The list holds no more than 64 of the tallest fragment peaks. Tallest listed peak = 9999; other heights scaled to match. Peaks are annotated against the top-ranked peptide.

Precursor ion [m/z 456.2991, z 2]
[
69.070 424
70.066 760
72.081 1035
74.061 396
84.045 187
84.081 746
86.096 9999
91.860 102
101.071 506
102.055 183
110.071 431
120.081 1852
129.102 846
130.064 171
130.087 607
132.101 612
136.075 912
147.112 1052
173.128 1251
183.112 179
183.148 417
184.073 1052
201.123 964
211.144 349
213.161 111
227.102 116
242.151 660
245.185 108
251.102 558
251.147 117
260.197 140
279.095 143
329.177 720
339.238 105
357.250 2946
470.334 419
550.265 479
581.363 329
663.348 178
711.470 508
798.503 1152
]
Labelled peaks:
147.112	y1 +K
260.197	y2 +I
357.250	y3 +P
470.334	y4 +I
711.470	y6 +LQ
798.503	y7 +S
201.123	b2 +IS
129.102	y1-H2O
130.087	y1-NH3
339.238	y3-H2O
581.363	y5-NH3
183.112	b2-H2O
173.128	a2
183.148	int IP-CO
211.144	int IP
242.151	int LQ
70.066	P immonium
84.045	Q-NH3 immonium
84.081	K-NH3 immonium
86.096	L/I immonium
101.071	Q immonium
Candidates, best first: {"ISLQIPIK": "99%"}
PTMs: none
Chemical formula: C43H78N10O11
Monoisotopic mass: 910.5852 Da
Precursor error: -1.7 ppm
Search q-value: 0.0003

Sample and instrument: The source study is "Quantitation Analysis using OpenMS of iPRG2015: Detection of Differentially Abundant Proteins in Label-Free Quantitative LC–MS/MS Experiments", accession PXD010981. Organism: Saccharomyces cerevisiae. Benchmark study testing how statistical analysis affects the detection of differentially abundant proteins in label-free LC-MS/MS. Four samples with a constant yeast tryptic digest background were spiked with six proteins at different known amounts, and each sample was analysed in three acquisitions. This project holds the OpenMS analysis exported to mzTab. Sample conditions: strain: S288c (ATCC 204508); material: tryptic digest of whole cells with spiked-in protein digests; spike-in mixture: sample 1. Proteolysis was carried out with trypsin. MS2 spectra: HCD, acquired on Q Exactive.